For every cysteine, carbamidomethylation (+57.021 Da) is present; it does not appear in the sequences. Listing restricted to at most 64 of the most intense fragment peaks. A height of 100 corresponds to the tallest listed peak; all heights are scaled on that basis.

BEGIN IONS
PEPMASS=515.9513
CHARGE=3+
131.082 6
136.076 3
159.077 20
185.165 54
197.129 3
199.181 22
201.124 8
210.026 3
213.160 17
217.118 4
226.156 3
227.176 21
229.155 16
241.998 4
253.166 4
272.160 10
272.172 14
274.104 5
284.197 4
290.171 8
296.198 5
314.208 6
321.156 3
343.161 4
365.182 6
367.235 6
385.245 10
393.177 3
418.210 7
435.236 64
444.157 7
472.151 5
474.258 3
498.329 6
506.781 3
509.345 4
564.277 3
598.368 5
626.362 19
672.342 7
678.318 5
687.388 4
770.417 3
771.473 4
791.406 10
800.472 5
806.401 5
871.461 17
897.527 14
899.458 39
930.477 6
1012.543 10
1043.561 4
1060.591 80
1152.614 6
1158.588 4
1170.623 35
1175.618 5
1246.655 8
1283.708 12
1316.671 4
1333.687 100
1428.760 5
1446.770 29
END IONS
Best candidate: VLSADLRLNEPRY
ID confidence: 99%
Elemental formula: C68H112N20O21 | Intensity explained: 56% | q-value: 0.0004 | Protein: Electron transfer flavoprotein subunit beta (etfb-1, Q9TXI4) | Protein positions: 178-190 | Species: Caenorhabditis elegans | Residues whose order the peaks leave open: P11-Y13
Assignments:
| m/z | ion |
|---|---|
| 131.082 | int(SA-CO) |
| 136.076 | imm Y |
| 159.077 | int(SA) |
| 185.165 | a2 |
| 201.124 | int(LS) |
| 213.160 | b2 |
| 272.160 | int(LSA) |
| 274.104 | int(SAD) |
| 321.156 | y2-NH3 |
| 418.210 | y3-NH3 |
| 435.236 | y3 |
| 474.258 | y7^2+ |
| 564.277 | y4 |
| 678.318 | y5 |
| 791.406 | y6 |
| 930.477 | y7-NH3 |
| 1043.561 | y8-NH3 |
| 1060.591 | y8 |
| 1158.588 | y9-NH3 |
| 1175.618 | y9 |
| 1246.655 | y10 |
| 1316.671 | y11-NH3 |
| 1333.687 | y11 |
| 1428.760 | y12-H2O |
| 1446.770 | y12 |

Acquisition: The analysed material came from Caenorhabditis elegans. Sample details: strain: syp-4::ha(ie29); gfp::cosa-1(meIs8); genotype: HA-tagged SYP-4, GFP-tagged COSA-1; material: meiotic nuclei from germline; time: young adult (48 hours after L1); medium: peptone-enriched nematode growth medium with E. coli OP50; treatment: bait: anti-HA antibody (SYP-4::HA); extract: anti-HA immunoprecipitation, in-gel digestion. Digestion protease: chymotrypsin.